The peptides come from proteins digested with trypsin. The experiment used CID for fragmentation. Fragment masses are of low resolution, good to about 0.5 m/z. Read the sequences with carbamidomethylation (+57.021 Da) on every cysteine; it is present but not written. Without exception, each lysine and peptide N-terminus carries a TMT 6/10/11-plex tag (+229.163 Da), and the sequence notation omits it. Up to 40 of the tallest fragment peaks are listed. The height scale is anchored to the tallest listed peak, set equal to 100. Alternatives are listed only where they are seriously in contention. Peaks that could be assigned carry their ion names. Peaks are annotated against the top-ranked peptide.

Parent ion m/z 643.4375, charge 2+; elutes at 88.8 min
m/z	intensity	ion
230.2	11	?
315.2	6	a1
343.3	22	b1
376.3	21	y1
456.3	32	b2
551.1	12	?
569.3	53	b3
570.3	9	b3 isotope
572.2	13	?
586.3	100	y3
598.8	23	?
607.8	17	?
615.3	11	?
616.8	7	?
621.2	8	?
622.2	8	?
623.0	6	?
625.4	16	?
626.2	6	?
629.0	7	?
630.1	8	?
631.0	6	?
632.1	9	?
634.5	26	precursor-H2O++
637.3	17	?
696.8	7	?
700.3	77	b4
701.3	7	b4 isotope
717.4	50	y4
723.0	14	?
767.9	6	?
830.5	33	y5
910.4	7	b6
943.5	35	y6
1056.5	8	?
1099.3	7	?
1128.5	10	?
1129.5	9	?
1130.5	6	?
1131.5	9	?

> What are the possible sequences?
LLLMPLK (0.99)

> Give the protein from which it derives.
Electrogenic sodium bicarbonate cotransporter 1 (Slc4a4, O88343), residues 928 to 934.

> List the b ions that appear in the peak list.
b1, b2, b3, b4 and b6.

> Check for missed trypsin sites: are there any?
None present.